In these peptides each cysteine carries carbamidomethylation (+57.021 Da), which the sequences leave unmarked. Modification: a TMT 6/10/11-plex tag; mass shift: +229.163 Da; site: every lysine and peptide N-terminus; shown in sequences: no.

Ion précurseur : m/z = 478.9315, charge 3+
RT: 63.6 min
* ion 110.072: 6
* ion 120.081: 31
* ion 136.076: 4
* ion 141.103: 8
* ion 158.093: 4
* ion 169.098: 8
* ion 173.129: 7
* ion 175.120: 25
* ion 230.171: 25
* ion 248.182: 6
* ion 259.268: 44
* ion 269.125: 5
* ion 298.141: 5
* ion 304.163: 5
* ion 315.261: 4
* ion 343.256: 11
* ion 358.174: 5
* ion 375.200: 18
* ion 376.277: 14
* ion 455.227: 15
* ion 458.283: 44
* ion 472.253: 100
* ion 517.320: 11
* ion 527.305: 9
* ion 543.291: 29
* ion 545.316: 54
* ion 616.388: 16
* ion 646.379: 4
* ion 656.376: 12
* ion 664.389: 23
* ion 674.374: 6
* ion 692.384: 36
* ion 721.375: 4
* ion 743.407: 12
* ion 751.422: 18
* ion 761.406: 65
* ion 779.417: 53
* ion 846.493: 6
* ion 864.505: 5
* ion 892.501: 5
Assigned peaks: 175.12 is y1 +R | 304.16 is y2 +E | 375.20 is y3 +A | 472.25 is y4 +P | 543.29 is y5 +A | 656.38 is y6 +L | 743.41 is y7 +S | 343.26 is b1 +L | 458.28 is b2 +N[Deamidated] | 545.32 is b3 +S | 692.38 is b4 +F | 779.42 is b5 +S | 892.50 is b6 +L | 158.09 is y1-NH3 | 358.17 is y3-NH3 | 455.23 is y4-NH3 | 527.31 is b3-H2O | 674.37 is b4-H2O | 761.41 is b5-H2O | 315.26 is a1 | 517.32 is a3 | 664.39 is a4 | 751.42 is a5 | 864.51 is a6 | 141.10 is AP-CO internal | 169.10 is AP internal | 298.14 is PAE internal | 120.08 is imm(F) | 230.17 is whole tag
Match: LN[Deamidated]SFSLAPAER
Certainty: possible, 50%
Other contenders: LN[Deamidated]SFSIAPAER (possible, 50%)
Leucine and isoleucine cannot be told apart here.

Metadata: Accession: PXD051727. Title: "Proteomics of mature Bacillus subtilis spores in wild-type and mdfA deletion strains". Material from Bacillus subtilis PY79 was analysed. Sample details: strain: PY79; material: mature spores; extract: high pH reversed-phase peptide fraction; fraction: 4. The proteins had been digested by trypsin. The experiment used Orbitrap Fusion as its mass spectrometer.